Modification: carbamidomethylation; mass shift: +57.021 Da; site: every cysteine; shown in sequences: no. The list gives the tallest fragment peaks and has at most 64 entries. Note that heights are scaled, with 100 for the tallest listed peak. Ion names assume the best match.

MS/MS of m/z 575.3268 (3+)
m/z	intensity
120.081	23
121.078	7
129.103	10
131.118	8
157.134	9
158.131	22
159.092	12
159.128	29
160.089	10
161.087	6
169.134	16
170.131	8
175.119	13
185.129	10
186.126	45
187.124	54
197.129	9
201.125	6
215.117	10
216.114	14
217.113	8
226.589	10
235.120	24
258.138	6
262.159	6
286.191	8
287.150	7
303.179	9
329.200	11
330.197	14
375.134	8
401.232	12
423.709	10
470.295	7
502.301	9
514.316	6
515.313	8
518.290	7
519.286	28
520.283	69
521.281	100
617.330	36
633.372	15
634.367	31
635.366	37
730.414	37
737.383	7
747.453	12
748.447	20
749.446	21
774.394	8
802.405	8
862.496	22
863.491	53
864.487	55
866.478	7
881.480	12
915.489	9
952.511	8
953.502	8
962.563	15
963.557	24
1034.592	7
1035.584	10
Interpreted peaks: 169.134 (a2); 175.119 (y1); 197.129 (b2); 502.301 (y4); 617.330 (y5); 730.414 (y6); 881.480 (b8)
Call: PVKLEAENILDDLVR, probability 90%
PTMs: none
Formula: C76H130N20O25
Calculated monoisotopic mass: 1722.9516 Da
Matched intensity: 11%
Specificity: one end was not made by the enzyme

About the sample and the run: Taxon: Arabidopsis thaliana. Sample details: strain: Col-0; genotype: wild type; treatment: 15N metabolic labelling. The digest was prepared with trypsin. Tandem mass spectra were obtained on Orbitrap Exploris 240 by means of HCD fragmentation.